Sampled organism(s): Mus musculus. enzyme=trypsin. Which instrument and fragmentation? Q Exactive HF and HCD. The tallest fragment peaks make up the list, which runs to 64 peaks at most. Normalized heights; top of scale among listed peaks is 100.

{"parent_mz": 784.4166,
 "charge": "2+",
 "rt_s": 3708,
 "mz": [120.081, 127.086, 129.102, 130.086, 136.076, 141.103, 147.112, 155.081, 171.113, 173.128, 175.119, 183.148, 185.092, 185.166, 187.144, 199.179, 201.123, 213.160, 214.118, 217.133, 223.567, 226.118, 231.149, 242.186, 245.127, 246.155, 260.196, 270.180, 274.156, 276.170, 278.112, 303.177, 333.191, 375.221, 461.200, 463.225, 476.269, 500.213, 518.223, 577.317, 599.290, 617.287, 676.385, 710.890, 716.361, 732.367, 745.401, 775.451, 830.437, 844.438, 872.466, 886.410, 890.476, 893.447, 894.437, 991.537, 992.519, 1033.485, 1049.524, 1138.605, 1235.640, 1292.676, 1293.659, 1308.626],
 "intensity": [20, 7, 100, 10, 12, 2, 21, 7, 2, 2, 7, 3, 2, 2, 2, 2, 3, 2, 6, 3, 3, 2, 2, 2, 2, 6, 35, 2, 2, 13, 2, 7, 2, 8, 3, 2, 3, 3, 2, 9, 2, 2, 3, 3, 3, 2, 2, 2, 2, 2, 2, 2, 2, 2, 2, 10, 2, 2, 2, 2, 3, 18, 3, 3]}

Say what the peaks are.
{"147.112": "y1+", "260.196": "y2+", "375.221": "y3+", "476.269": "y4+", "676.385": "y6+", "775.451": "y7+", "890.476": "y8+", "1138.605": "y10+", "1235.640": "y11+", "1292.676": "y12+", "710.890": "y13++", "276.170": "b2+", "333.191": "b3+", "577.317": "b5+", "991.537": "b9+", "1308.626": "b12+", "129.102": "y1-H2O+", "130.086": "y1-NH3+", "242.186": "y2-H2O+", "872.466": "y8-H2O+", "127.086": "int. GP-CO", "155.081": "int. GP", "173.128": "int. VT-CO", "201.123": "int. VT", "217.133": "int. PF-CO", "245.127": "int. PF", "461.200": "int. PFTD", "120.081": "imm. F"}

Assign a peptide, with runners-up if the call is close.
FKGPFTDVVTTN(+0.98)LK
Conf.: very strong
Close rivals: none